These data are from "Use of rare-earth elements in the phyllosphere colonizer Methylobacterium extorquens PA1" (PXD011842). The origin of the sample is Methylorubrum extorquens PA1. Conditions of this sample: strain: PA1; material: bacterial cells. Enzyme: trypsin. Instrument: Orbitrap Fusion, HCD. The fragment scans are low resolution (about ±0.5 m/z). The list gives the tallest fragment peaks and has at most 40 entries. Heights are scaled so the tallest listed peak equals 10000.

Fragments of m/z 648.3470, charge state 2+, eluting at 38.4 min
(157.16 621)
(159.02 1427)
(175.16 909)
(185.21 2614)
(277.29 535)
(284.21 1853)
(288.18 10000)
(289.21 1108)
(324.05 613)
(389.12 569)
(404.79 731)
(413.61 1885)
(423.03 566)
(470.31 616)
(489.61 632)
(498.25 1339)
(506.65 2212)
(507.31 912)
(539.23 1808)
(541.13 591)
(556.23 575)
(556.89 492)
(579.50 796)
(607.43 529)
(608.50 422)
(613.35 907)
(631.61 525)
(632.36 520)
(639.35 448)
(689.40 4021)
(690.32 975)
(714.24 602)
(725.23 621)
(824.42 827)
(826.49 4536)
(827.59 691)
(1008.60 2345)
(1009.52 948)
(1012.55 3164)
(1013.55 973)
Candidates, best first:
1. ALVWHGTQDIR | almost certain
Elemental formula: C58H90N18O16 | Calculated mass: 1294.6782 Da | Mass error: +0.9 ppm | Order not shown by the fragments: A1-L2, G6-D9
Labelled peaks:
mz,ion
175.16,y1
288.18,y2
689.40,y6
826.49,y7
413.61,y7 2+
1012.55,y8
506.65,y8 2+
556.23,y9 2+
185.21,b2
284.21,b3
470.31,b4
607.43,b5
1008.60,b9
404.79,y7-H2O 2+
639.35,parent-H2O 2+
159.02,imm(W)
690.32,y6 13C
827.59,y7 13C
1009.52,b9 13C
1013.55,y8 13C